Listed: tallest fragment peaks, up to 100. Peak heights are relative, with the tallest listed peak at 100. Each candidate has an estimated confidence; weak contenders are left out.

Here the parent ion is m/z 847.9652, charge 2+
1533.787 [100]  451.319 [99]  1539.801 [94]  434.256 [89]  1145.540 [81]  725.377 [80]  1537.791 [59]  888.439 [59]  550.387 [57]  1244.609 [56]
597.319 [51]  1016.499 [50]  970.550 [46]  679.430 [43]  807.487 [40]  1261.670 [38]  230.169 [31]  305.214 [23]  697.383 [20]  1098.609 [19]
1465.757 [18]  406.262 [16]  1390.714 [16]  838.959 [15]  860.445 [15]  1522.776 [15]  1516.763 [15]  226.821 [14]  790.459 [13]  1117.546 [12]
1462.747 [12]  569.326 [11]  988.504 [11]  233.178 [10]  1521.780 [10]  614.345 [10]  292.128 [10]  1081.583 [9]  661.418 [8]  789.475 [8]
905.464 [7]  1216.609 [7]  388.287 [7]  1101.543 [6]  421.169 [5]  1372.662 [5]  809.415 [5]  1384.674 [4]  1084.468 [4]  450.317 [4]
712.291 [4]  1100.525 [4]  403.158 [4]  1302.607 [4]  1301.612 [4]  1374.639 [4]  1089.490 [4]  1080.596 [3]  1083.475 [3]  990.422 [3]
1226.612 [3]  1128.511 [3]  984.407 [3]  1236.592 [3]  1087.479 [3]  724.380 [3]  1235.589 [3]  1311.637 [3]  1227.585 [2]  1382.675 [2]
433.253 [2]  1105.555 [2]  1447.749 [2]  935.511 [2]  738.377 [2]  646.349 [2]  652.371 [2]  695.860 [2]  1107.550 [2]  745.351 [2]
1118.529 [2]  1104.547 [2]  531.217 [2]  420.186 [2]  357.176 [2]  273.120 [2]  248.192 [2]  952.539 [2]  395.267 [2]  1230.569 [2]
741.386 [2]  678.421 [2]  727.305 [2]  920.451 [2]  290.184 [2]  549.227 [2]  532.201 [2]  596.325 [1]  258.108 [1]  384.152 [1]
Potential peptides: {"(+304.21)-EYQYQEVK(+304.21)": 0.99}
Calculated monoisotopic mass: 1693.9172 Da; Mass error: -0.8 ppm; Explained intensity: 65%; Bond coverage: 7 of 7; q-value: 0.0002; Measured neutral mass: 1693.916 Da; Residues whose order the peaks leave open: none
Peak labels: y(1) 451.319 | y(2) 550.387 | y(3) 679.430 | y(4) 807.487 | y(5) 970.550 | y(6) 1098.609 | y(7) 1261.670 | b(1) 434.256 | b(2) 597.319 | b(3) 725.377 | b(4) 888.439 | b(5) 1016.499 | b(6) 1145.540 | b(7) 1244.609 | y(3)-H2O 661.418 | y(4)-H2O 789.475 | y(4)-NH3 790.459 | y(5)-H2O 952.539 | y(6)-H2O 1080.596 | y(6)-NH3 1081.583 | b(6)-NH3 1128.511 | b(7)-NH3 1227.585 | a(1) 406.262 | a(2) 569.326 | a(3) 697.383 | a(4) 860.445 | a(5) 988.504 | a(6) 1117.546 | a(7) 1216.609 | precursor-H2O++ 838.959 | QE internal 258.108 | YQ internal 292.128 | QEV internal 357.176 | YQE-H2O internal 403.158 | QYQ internal 420.186 | YQE internal 421.169 | QYQE internal 549.227 | tag ion 305.214

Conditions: The proteins had been digested by trypsin. Acquisition was done on Orbitrap Fusion Lumos.